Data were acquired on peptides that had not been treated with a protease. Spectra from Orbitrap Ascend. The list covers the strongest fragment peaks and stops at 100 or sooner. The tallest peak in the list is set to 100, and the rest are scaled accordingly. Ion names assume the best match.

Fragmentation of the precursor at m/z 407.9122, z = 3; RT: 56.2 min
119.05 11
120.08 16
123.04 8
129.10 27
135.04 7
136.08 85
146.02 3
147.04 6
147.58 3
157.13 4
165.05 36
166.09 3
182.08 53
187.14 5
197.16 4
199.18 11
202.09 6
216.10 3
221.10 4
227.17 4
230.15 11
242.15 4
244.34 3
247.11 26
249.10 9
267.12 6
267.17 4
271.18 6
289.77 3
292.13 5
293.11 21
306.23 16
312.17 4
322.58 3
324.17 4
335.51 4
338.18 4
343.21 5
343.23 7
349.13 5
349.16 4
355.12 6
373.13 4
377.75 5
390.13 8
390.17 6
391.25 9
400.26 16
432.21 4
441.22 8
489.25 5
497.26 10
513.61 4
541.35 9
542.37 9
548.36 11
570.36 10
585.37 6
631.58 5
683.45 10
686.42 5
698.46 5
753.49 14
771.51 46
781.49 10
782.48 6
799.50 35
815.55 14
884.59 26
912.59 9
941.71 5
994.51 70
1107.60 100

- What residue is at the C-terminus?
  It is tyrosine (Y).

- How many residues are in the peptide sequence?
  Residues: 10.

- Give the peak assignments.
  {"182.08": "y1 +Y", "230.15": "b2 +TK", "343.23": "b3 +L", "585.37": "b5 +KN", "686.42": "b6 +T", "799.50": "b7 +L", "400.26": "b7^2", "912.59": "b8 +I", "292.13": "y2-H2O", "293.11": "y2-NH3", "781.49": "b7-H2O", "782.48": "b7-NH3", "391.25": "b7-H2O^2", "771.51": "a7", "884.59": "a8", "136.08": "Y immonium"}

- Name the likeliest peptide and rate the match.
  TKLKNTLIQY
Probability: 0.99

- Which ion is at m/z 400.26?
  mz=400.26; ion=b7^2; description=the first 7 residues (TKLKNTL), charge 2+

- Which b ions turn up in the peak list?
  b2, b3, b5, b6, b7 and b8.